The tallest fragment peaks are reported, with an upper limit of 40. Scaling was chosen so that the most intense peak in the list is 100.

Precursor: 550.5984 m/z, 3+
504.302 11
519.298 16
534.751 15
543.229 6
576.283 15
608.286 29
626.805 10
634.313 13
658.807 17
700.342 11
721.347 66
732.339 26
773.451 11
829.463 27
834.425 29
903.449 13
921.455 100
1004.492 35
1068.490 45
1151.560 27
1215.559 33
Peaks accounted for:
| m/z | ion |
|---|---|
| 634.31 | y5 |
| 721.35 | y6 +S |
| 834.43 | y7 +L |
| 921.46 | y8 +S |
| 1068.49 | y9 +M[+15.9949] |
| 534.75 | y9^2 |
| 1215.56 | y10 +F |
| 608.29 | y10^2 |
| 658.81 | y11^2 +T |
| 732.34 | y12^2 +F |
| 903.45 | y8-H2O |
| 1004.49 | y9-CH4SO |
| 1151.56 | y10-CH4SO |
| 576.28 | y10-CH4SO^2 |
| 626.81 | y11-CH4SO^2 |
| 700.34 | y12-CH4SO^2 |
| 543.23 | int FTFM[+15.9949] |
Possible identities: {"SVFTFM[+15.9949]SLSDDEKK": 0.99}
Elemental formula: C72H112N16O26S
Precursor error: +4.8 ppm
Cleavages seen: 8 of 13
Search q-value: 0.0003
Precursor neutral mass: 1648.773 Da
Order not shown by the fragments: S1-V2, D10-K14

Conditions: The origin of the sample is Arabidopsis thaliana. Thylakoids pelleted from leaf homogenate; plastoglobules released by sonication and floated on sucrose, lyophilized; SDS-PAGE, lanes cut into 7 or 9 slices, in-gel trypsin digestion; label-free nano-LC-MS/MS on Q Exactive. Sample details: strain: Col-0; time: 2.5 weeks growth; medium: soil, 16 hour photoperiod. The digestion used trypsin. Source instrument: Q Exactive.